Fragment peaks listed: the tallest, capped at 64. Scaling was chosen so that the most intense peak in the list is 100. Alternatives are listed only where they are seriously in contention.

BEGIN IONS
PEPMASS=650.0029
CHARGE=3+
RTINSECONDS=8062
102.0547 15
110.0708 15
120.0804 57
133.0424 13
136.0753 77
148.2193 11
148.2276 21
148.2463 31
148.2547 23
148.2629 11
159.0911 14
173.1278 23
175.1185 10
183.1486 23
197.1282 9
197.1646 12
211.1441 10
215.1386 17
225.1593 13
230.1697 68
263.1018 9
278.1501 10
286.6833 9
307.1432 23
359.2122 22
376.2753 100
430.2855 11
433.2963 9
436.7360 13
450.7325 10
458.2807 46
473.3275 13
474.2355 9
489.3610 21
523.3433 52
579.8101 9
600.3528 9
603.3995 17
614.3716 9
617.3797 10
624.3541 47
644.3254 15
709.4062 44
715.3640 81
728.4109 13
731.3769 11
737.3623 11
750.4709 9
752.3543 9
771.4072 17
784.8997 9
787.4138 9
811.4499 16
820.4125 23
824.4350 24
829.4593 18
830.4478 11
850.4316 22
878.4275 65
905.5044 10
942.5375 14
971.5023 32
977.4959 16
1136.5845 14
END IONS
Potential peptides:
- (tmt)-EVPC(cam)YVFDGEFK(tmt): 99%
Modifications: a TMT 6/10/11-plex tag on the N-terminus, carbamidomethylation on C4 and a TMT 6/10/11-plex tag on K12; Error: +0.8 ppm; Matched intensity: 55%; Bonds covered: 9 of 11; Source protein: Insulin like growth factor 2 receptor (IGF2R, A0ABI7ZK70); Location: 172-183; Protein's organism: Felis catus
Peak identities: 102.0547 -> imm E, 120.0804 -> imm F, 133.0424 -> imm C(cam), 136.0753 -> imm Y, 197.1282 -> internal-VP, 230.1697 -> whole tag, 263.1018 -> internal-FD, 359.2122 -> b1, 376.2753 -> y1, 430.2855 -> a2, 458.2807 -> b2, 523.3433 -> y2, 644.3254 -> precursor-NH3+++, 709.4062 -> y4, 715.3640 -> b4, 824.4350 -> y5, 850.4316 -> a5, 878.4275 -> b5, 971.5023 -> y6, 977.4959 -> b6

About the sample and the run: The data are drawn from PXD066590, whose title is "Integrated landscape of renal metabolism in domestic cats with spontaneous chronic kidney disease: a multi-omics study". The specimen is from Felis catus. The sample: material: kidney cortex. The digestion used trypsin. Measurements were performed with Orbitrap Fusion Lumos as the instrument.